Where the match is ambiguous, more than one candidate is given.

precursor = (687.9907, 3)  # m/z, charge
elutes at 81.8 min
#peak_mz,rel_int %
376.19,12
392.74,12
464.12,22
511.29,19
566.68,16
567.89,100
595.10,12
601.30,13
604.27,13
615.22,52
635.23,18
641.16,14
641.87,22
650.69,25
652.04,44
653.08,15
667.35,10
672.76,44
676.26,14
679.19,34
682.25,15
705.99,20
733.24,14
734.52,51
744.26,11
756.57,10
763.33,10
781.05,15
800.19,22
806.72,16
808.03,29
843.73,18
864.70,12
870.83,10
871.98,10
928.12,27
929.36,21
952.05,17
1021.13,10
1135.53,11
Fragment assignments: 464.12 y3 +EC[+57.0215]R | 595.10 y4 +M | 652.04 y5 +G | 781.05 y6 +E | 928.12 y7 +F | 615.22 b4 | 744.26 b5 +E | 511.29 b7++ +YN | 567.89 b8++ +I | 641.16 b9++ +F | 705.99 b10++ +E | 734.52 b11++ +G | 800.19 b12++ +M | 864.70 b13++ +E | 653.08 y5 M+1
Proposed peptides:
1) [+229.1629]-NSALEYNIFEGMEC[+57.0215]R: very high, 99%
Modified residues: a TMT 6/10/11-plex tag on the N-terminus and carbamidomethylation on C14
Chemical formula: C85[13C]4H137N22[15N]O29S2
Monoisotopic mass: 2060.9499 Da
Intensity explained: 51%
Cleavages seen: 9 of 14
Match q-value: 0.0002
Organism: Mus musculus
Precursor neutral mass: 2060.950 Da
Specificity: one end was not made by the enzyme
Order not shown by the fragments: N1-L4, Y6-N7, C14-R15

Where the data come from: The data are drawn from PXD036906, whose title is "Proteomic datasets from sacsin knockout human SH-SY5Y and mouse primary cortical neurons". Sampled organism(s): Mus musculus. For digestion, trypsin was used. The experiment used CID for fragmentation. Fragment m/z values are accurate only to about 0.5.